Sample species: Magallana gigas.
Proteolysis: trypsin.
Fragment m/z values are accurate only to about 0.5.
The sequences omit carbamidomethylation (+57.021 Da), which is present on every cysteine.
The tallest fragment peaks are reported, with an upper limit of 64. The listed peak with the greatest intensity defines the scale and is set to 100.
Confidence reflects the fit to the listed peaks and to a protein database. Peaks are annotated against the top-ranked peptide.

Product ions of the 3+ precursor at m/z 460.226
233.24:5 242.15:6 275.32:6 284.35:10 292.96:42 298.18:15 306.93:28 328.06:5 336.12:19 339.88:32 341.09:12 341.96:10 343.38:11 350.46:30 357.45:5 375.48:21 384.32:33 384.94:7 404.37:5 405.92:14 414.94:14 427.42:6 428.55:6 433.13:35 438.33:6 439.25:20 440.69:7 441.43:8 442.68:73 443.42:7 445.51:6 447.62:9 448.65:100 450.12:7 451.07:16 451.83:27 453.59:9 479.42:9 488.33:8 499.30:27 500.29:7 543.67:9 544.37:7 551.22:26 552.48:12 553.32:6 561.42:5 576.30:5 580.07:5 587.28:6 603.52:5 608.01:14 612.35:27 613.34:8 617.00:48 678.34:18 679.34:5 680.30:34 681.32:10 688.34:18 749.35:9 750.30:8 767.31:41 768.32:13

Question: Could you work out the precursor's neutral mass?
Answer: 1377.656 Da. Working: subtract the proton mass 1.00728 from the m/z, then multiply by 3.

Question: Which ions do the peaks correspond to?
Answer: y2 at 275.32; y4 at 551.22; y5 at 680.30; y6 at 767.31; y6++ at 384.32; y7++ at 440.69; b4 at 499.30; b5 at 612.35; b5++ at 306.93; b6++ at 350.46; b7++ at 414.94; b8++ at 488.33; b10++ at 617.00; y6-H2O at 749.35; b8-H2O++ at 479.42; b10-H2O++ at 608.01; b4 isotope at 500.29; b5 isotope at 613.34; y5 isotope at 681.32; y6 isotope at 768.32

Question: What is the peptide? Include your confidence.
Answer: VRDQLSEM[Oxidation]EQK [0.99]

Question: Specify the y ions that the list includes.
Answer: y2, y4, y5, y6 and y7.

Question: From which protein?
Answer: LIM and SH3 domain protein Lasp (CGI_10024066, K1QNP7), residues 229 to 239; the same sequence is also encoded elsewhere (other genes: 2).

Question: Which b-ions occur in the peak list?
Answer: b4, b5, b6, b7, b8 and b10.